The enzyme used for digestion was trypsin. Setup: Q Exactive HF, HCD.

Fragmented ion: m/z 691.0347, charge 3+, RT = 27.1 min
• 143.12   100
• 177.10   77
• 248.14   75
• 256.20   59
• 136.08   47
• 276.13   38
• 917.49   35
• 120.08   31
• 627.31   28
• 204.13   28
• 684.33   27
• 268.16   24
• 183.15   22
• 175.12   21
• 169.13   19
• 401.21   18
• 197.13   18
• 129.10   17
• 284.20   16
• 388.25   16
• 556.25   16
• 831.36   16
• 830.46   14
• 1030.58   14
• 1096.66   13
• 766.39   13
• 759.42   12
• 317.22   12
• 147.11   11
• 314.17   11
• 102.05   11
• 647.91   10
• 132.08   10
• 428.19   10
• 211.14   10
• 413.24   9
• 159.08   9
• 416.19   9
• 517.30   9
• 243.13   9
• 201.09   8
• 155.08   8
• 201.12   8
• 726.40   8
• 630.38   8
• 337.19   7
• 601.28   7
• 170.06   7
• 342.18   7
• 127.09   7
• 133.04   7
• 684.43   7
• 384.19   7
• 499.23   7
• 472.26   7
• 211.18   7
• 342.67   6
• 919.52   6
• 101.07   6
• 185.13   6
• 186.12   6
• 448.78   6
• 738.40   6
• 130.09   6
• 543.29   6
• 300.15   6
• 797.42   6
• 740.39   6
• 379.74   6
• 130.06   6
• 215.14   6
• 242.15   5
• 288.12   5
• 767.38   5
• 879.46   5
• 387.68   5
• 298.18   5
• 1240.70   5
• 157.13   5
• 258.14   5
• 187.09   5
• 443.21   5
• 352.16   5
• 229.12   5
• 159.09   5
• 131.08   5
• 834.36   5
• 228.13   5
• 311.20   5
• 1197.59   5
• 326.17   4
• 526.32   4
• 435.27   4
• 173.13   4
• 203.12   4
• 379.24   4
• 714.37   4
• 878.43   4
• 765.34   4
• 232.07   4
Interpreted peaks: y1 +K (147.11) | y2 +G (204.13) | y3 +L (317.22) | y4 +A (388.25) | y5 +E (517.30) | y6 +L (630.38) | y7 +E (759.42) | y8 +A (830.46) | y9 +S (917.49) | y10 +L (1030.58) | y12 +PL (1240.70) | b2 +(cam)-FA (276.13) | b4 +PV (472.26) | b5 +A (543.29) | y1-H2O (129.10) | y1-NH3 (130.09) | y2-H2O (186.12) | a1 (177.10) | a2 (248.14) | internal-ALG (242.15) | internal-APV (268.16) | internal-SAE (288.12) | internal-AEL (314.17) | internal-PVAC(cam) (428.19) | internal-AELE (443.21) | internal-PVAC(cam)A (499.23) | internal-PVAC(cam)AG (556.25) | Imm-E (102.05) | Imm-F (120.08) | Imm-C(cam) (133.04)
Possible peptides:
  (cam)-FAPVAC(cam)AGPLLSAELEALGK, probability 70%